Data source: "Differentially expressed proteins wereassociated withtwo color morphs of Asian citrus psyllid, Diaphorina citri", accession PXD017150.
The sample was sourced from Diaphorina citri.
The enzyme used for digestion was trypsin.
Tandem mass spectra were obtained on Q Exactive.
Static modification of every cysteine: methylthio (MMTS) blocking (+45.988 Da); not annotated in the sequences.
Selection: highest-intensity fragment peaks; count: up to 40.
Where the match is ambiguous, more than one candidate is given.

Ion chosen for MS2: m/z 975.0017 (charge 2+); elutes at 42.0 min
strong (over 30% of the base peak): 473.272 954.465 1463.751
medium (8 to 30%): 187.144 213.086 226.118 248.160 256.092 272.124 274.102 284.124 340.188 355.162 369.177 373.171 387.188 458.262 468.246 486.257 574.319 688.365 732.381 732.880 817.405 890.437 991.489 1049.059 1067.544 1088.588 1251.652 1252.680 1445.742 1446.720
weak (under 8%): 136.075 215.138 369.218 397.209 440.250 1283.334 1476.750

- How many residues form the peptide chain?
  Peptide length = 18 residues.

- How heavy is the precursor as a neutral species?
  Taking the proton mass 1.00728 off the m/z and then multiplying by 2 gives 1947.989 Da.

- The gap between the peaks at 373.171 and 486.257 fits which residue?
  Taking the difference yields 113.086, in agreement with leucine or isoleucine (L/I), residue mass 113.084.

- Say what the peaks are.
  248.160 (y2 +TK) | 473.272 (y4 +PQ) | 574.319 (y5 +T) | 688.365 (y6 +N) | 817.405 (y7 +E) | 954.465 (y8 +H) | 1067.544 (y9 +L) | 1463.751 (y13) | 732.381 (y13(2+)) | 272.124 (b3 +VGD) | 373.171 (b4 +T) | 486.257 (b5 +L) | 1445.742 (y13-H2O) | 1446.720 (y13-NH3) | 355.162 (b4-H2O) | 468.246 (b5-H2O) | 458.262 (a5) | 187.144 (int. TL-CO) | 213.086 (int. PD) | 215.138 (int. TL) | 226.118 (int. PQ) | 256.092 (int. GDT-H2O) | 274.102 (int. GDT) | 284.124 (int. PDA) | 387.188 (int. GDTL) | 397.209 (int. LPDA) | 732.880 (y13(2+) isotope)

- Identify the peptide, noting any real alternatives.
  VGDTLPDALLHENTPQTK
Confidence in the match: 99%

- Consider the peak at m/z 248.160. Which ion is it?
  Identity of m/z 248.160: y2 - the last 2 residues (TK), charge 1+.

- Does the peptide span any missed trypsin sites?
  The peptide contains none.

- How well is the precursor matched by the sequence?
  theoretical_mz=975.0024; error=-0.7 ppm.